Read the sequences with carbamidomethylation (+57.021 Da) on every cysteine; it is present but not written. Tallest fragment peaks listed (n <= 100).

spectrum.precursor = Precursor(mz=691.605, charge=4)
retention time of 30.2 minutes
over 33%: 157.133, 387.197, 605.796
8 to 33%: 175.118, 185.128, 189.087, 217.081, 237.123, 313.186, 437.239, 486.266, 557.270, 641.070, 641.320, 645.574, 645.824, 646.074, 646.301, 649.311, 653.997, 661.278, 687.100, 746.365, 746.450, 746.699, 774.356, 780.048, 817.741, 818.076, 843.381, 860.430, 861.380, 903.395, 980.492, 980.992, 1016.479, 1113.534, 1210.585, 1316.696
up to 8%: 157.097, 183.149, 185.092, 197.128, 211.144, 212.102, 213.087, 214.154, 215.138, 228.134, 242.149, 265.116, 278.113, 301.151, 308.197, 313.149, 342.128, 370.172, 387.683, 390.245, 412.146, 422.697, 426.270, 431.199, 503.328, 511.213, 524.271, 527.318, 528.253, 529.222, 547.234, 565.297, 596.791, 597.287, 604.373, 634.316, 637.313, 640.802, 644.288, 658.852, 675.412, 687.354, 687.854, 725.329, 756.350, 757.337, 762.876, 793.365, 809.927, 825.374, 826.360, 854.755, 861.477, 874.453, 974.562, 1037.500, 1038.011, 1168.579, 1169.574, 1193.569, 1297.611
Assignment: AIQLTYNPDESSKPNMIDAATLKSR
P(correct): 99%
Modifications: none
Molecular formula: C118H195N33O41S
Theoretical neutral mass: 2762.3909 Da
Share of listed intensity explained: 40%
Backbone bonds with an ion: 16 of 24
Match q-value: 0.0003
Residues whose order the peaks leave open: A1-I2, Y6-N7, P8-D9, S11-K13, P14-M16, K23-S24
Annotation: a2 157.133 | y1 175.118 | b2 185.128 | b3 313.186 | internal PDE 342.128 | y3 390.245 | b4 426.270 | y4 503.328 | b5 527.318 | y5 604.373 | internal PDESSK 644.288 | y23 4+ 645.574 | y23 4+ isotope 645.824 | y23 4+ 2nd isotope 646.074 | y18 3+ 653.997 | y12 2+ 658.852 | y6 675.412 | precursor-H2O 4+ 687.100 | precursor-H2O 4+ isotope 687.354 | y20 3+ 746.365 | y7 746.450 | y20 3+ isotope 746.699 | y21 3+ 780.048 | y15 2+ 809.927 | y22 3+ 817.741 | y22 3+ isotope 818.076 | y23 3+ 860.430 | y8 861.477 | y16 2+ 874.453 | y9 974.562 | y18 2+ 980.492 | y18 2+ isotope 980.992 | y21 2+ 1169.574 | y12 1316.696
Likely interfering peptide: SEGSSVNLSPPLEQCVPDR/3 at m/z 691.00, with b2 217.081 | y3 387.197 | y4 486.266 | b6 547.234 | b7 661.278 | b8 774.356 | y7 903.395 | y8 1016.479 | y9 1113.534 | b12 1168.579 | y10 1210.585 | y11 1297.611

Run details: Conditions of this sample: material: plasma. Protein cleavage by trypsin. Fragmentation mode: HCD.